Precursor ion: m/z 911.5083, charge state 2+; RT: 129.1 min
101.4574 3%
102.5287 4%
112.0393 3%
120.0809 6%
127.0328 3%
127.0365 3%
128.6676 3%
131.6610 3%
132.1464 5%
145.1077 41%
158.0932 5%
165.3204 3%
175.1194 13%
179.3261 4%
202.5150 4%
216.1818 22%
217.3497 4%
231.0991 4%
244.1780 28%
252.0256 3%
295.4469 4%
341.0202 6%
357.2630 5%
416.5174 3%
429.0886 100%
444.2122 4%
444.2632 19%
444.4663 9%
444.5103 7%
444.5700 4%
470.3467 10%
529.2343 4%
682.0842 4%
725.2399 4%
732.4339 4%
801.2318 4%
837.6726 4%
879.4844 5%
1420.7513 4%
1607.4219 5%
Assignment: (itraq4)-VLLESEQFLTELTR - 0.90
Mods: an iTRAQ 4-plex tag on the N-terminus
Molecular formula: C79[13C]3H136N19[15N]O26
Monoisotopic mass: 1821.0006 Da
Error: +0.8 ppm
Cleavages seen: 5 of 13
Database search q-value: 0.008
Measured neutral mass: 1821.002 Da
Identified fragments: 175.1194 y(1); 732.4339 y(6); 244.1780 b(1); 357.2630 b(2); 470.3467 b(3); 158.0932 y(1)-NH3; 216.1818 a(1); 120.0809 immonium F

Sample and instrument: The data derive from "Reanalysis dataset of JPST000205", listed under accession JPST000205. The sample analysed here came from Homo sapiens. Sample details: strain: HCT116; material: cells; health: colorectal cancer; itraq mix: metastatic clone (116, 117) vs non-metastatic parent clone (114, 115). The digesting enzyme was trypsin. The data come from LTQ Orbitrap Velos.